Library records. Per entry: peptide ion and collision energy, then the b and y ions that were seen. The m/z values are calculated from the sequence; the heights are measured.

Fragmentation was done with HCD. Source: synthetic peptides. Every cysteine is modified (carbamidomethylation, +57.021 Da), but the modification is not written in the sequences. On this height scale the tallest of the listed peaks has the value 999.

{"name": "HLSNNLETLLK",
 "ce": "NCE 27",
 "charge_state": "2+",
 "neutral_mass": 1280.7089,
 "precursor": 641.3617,
 "msms": [[147.113, 180, "y1"], [251.150, 999, "b2"], [260.197, 180, "y2"], [338.182, 50, "b3"], [340.180, 20, "b6++"], [373.281, 50, "y3"], [404.701, 40, "b7++"], [452.225, 20, "b4"], [455.225, 100, "b8++"], [474.329, 120, "y4"], [511.767, 20, "b9++"], [566.268, 30, "b5"], [572.832, 20, "y10++"], [603.371, 50, "y5"], [679.352, 50, "b6"], [716.455, 20, "y6"], [808.395, 80, "b7"], [830.498, 20, "y7"], [909.442, 90, "b8"], [944.541, 60, "y8"], [1022.527, 140, "b9"], [1031.573, 779, "y9"], [1135.611, 90, "b10"], [1144.657, 210, "y10"]]}

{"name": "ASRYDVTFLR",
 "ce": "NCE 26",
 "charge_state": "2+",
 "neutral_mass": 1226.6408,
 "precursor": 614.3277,
 "msms": [[159.076, 60, "b2"], [175.119, 909, "y1"], [288.203, 140, "y2"], [315.178, 240, "b3"], [435.271, 40, "y3"], [527.272, 40, "b9++"], [535.293, 50, "y8++"], [536.319, 200, "y4"], [593.268, 849, "b5"], [635.388, 999, "y5"], [692.336, 60, "b6"], [750.414, 230, "y6"], [793.384, 180, "b7"], [913.478, 440, "y7"], [940.452, 320, "b8"], [1053.536, 579, "b9"]]}

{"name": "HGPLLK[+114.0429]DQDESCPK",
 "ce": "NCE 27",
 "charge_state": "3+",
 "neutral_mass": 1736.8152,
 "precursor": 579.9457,
 "msms": [[147.113, 40, "y1"], [195.088, 370, "b2"], [244.166, 400, "y2"], [368.153, 10, "y6++"], [380.727, 230, "b6++"], [404.196, 120, "y3"], [405.224, 430, "b4"], [432.182, 90, "y7++"], [438.240, 220, "b7++"], [489.695, 50, "y8++"], [491.228, 360, "y4"], [502.270, 90, "b8++"], [518.309, 999, "b5"], [559.783, 130, "b9++"], [610.764, 310, "y9++"], [620.271, 440, "y5"], [624.304, 40, "b10++"], [667.306, 150, "y10++"], [667.820, 100, "b11++"], [723.848, 20, "y11++"], [735.298, 859, "y6"], [747.836, 50, "b12++"], [760.446, 180, "b6"], [772.375, 360, "y12++"], [800.885, 240, "y13++"], [863.356, 330, "y7"], [875.473, 140, "b7"], [978.383, 599, "y8"], [1003.532, 10, "b8"], [1220.521, 60, "y9"], [1333.605, 20, "y10"], [1334.634, 10, "b11"]]}

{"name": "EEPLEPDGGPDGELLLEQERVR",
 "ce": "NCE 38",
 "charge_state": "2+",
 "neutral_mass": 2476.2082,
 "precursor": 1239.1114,
 "msms": [[175.119, 200, "y1"], [259.092, 220, "b2"], [274.187, 80, "y2"], [356.145, 80, "b3"], [430.288, 100, "y3"], [469.229, 40, "b4"], [559.331, 20, "y4"], [598.272, 30, "b5"], [671.378, 779, "y11++"], [687.390, 110, "y5"], [777.418, 50, "y13++"], [805.928, 50, "y14++"], [816.432, 50, "y6"], [834.439, 999, "y15++"], [929.516, 60, "y7"], [940.479, 220, "y17++"], [1042.600, 30, "y8"], [1110.069, 150, "y20++"], [1155.684, 60, "y9"], [1341.749, 200, "y11"], [1667.871, 20, "y15"]]}

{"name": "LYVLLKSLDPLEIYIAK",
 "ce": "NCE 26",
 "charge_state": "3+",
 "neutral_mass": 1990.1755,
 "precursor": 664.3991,
 "msms": [[147.113, 32, "y1"], [218.150, 85, "y2"], [277.155, 680, "b2"], [331.234, 53, "y3"], [376.223, 223, "b3"], [473.784, 414, "y8++"], [489.307, 74, "b4"], [494.297, 96, "y4"], [523.318, 42, "b9++"], [531.297, 42, "y9++"], [571.845, 53, "b10++"], [602.391, 42, "b5"], [607.381, 128, "y5"], [692.908, 32, "b12++"], [695.403, 191, "y12++"], [736.424, 319, "y6"], [751.945, 234, "y13++"], [808.487, 372, "y14++"], [817.518, 32, "b7"], [849.508, 85, "y7"], [858.021, 999, "y15++"], [930.602, 21, "b8"], [939.553, 159, "y16++"], [946.561, 308, "y8"], [1045.629, 191, "b9"], [1061.588, 85, "y9"], [1174.672, 32, "y10"], [1255.766, 11, "b11"], [1261.704, 106, "y11"], [1384.809, 11, "b12"], [1389.799, 21, "y12"]]}

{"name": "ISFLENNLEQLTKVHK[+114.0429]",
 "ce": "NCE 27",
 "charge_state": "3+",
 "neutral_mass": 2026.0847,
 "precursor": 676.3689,
 "msms": [[201.123, 270, "b2"], [261.156, 180, "y1"], [348.192, 130, "b3"], [398.215, 120, "y2"], [420.259, 20, "y6++"], [461.276, 30, "b4"], [484.288, 20, "y7++"], [497.283, 60, "y3"], [548.809, 30, "y8++"], [590.318, 30, "b5"], [605.351, 30, "y9++"], [625.378, 60, "y4"], [662.373, 90, "y10++"], [719.394, 370, "y11++"], [726.426, 120, "y5"], [783.915, 949, "y12++"], [818.404, 40, "b7"], [839.510, 70, "y6"], [840.457, 779, "y13++"], [883.975, 20, "b15++"], [913.992, 929, "y14++"], [931.488, 20, "b8"], [957.508, 999, "y15++"], [967.568, 70, "y7"], [1096.611, 70, "y8"], [1209.695, 30, "y9"], [1437.781, 20, "y11"]]}

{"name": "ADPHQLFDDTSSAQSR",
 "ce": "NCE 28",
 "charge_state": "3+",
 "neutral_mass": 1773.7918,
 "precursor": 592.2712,
 "msms": [[175.119, 50, "y1"], [187.071, 160, "b2"], [231.127, 20, "y4++"], [262.151, 110, "y2"], [274.643, 40, "y5++"], [318.159, 50, "y6++"], [368.683, 30, "y7++"], [390.210, 230, "y3"], [405.201, 40, "b7++"], [421.183, 30, "b4"], [461.247, 420, "y4"], [462.714, 20, "b8++"], [520.228, 120, "b9++"], [548.279, 839, "y5"], [570.751, 130, "b10++"], [635.311, 999, "y6"], [662.326, 180, "b6"], [736.358, 250, "y7"], [746.345, 40, "y13++"], [794.871, 100, "y14++"], [809.394, 100, "b7"], [851.385, 160, "y8"], [924.421, 80, "b8"], [966.412, 140, "y9"], [1039.448, 130, "b9"], [1113.481, 20, "y10"], [1140.496, 40, "b10"]]}

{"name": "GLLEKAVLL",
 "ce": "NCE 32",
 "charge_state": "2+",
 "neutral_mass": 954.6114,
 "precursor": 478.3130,
 "msms": [[132.102, 969, "y1"], [171.113, 480, "b2"], [245.186, 480, "y2"], [284.197, 310, "b3"], [356.224, 20, "b7++"], [393.260, 20, "y7++"], [413.239, 180, "b4"], [541.334, 859, "b5"], [543.386, 240, "y5"], [612.372, 669, "b6"], [672.429, 370, "y6"], [711.440, 999, "b7"], [785.513, 310, "y7"], [824.524, 260, "b8"]]}